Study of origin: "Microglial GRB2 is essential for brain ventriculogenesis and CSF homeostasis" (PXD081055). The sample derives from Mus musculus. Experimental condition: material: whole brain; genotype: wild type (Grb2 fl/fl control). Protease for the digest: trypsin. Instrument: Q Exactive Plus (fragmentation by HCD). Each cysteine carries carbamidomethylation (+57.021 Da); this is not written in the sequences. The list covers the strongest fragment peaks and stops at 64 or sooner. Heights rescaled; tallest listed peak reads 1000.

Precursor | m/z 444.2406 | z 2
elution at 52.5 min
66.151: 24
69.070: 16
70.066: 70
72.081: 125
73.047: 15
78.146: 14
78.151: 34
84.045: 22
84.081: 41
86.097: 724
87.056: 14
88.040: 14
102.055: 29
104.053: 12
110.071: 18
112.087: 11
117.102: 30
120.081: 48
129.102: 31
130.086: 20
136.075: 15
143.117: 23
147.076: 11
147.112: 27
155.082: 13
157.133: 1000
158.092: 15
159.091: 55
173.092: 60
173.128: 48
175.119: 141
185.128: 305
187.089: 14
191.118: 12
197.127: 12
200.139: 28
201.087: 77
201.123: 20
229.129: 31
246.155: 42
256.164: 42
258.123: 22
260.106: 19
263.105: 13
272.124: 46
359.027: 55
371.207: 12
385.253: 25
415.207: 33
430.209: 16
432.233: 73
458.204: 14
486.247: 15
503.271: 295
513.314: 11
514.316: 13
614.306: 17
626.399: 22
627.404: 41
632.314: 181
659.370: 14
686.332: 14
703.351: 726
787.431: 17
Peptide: AEALAWAR
Estimated confidence: very high, 99%
Backbone bonds with an ion: 6 of 7
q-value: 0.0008
Source protein: Chromosome transmission fidelity protein 18 homolog (Chtf18, Q8BIW9)
Residues: 850-857
Organism: Mus musculus
Stretches of unproven order: A1-E2
Peaks accounted for:
66.151: 24 "?"
69.070: 16 "?"
70.066: 70 "?"
72.081: 125 "?"
73.047: 15 "?"
78.146: 14 "?"
78.151: 34 "?"
84.045: 22 "imm(E-H2O)"
84.081: 41 "?"
86.097: 724 "imm(L/I)"
87.056: 14 "?"
88.040: 14 "?"
102.055: 29 "imm(E)"
104.053: 12 "?"
110.071: 18 "?"
112.087: 11 "imm(R-NH3)"
117.102: 30 "?"
120.081: 48 "?"
129.102: 31 "?"
130.086: 20 "?"
136.075: 15 "?"
143.117: 23 "?"
147.076: 11 "?"
147.112: 27 "?"
155.082: 13 "?"
157.133: 1000 "?"
158.092: 15 "y1-NH3"
159.091: 55 "imm(W)"
173.092: 60 "a2"
173.128: 48 "?"
175.119: 141 "y1"
185.128: 305 "?"
187.089: 14 "?"
191.118: 12 "?"
197.127: 12 "?"
200.139: 28 "?"
201.087: 77 "b2"
201.123: 20 "?"
229.129: 31 "y2-NH3"
246.155: 42 "y2"
256.164: 42 "int ALA"
258.123: 22 "?"
260.106: 19 "?"
263.105: 13 "?"
272.124: 46 "b3"
359.027: 55 "?"
371.207: 12 "int LAW"
385.253: 25 "?"
415.207: 33 "y3-NH3"
430.209: 16 "?"
432.233: 73 "y3"
458.204: 14 "?"
486.247: 15 "y4-NH3"
503.271: 295 "y4"
513.314: 11 "?"
514.316: 13 "?"
614.306: 17 "?"
626.399: 22 "?"
627.404: 41 "?"
632.314: 181 "?"
659.370: 14 "?"
686.332: 14 "?"
703.351: 726 "?"
787.431: 17 "?"